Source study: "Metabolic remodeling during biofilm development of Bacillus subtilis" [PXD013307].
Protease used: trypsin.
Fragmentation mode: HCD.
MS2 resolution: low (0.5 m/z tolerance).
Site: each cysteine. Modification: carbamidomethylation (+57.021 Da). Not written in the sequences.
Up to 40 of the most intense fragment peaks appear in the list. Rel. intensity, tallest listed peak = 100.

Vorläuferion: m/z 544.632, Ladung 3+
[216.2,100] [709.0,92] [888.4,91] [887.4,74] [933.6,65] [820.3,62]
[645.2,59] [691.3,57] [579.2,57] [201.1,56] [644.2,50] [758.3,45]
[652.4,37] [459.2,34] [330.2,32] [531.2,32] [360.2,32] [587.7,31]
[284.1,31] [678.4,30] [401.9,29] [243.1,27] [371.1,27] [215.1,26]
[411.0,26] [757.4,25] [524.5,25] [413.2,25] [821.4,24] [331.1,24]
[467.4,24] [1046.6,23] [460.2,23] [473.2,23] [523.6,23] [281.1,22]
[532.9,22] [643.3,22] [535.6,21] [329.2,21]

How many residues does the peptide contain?
Residue count: 14.

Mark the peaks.
360.2 -> y3 +GKR; 691.3 -> y6 +SML; 411.0 -> y7^2 +E; 933.6 -> y8 +L; 467.4 -> y8^2; 1046.6 -> y9 +I; 587.7 -> y10^2 +Q; 652.4 -> y11^2 +E; 709.0 -> y12^2 +L; 216.2 -> b2 +TN; 329.2 -> b3 +L; 401.9 -> y7-18^2; 473.2 -> y4 or y12^3

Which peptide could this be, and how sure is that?
1. TNLEQILESMLGKR (confidence 0.99)

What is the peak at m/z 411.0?
mz=411.0; ion=y7^2; description=the last 7 residues (ESMLGKR), charge 2+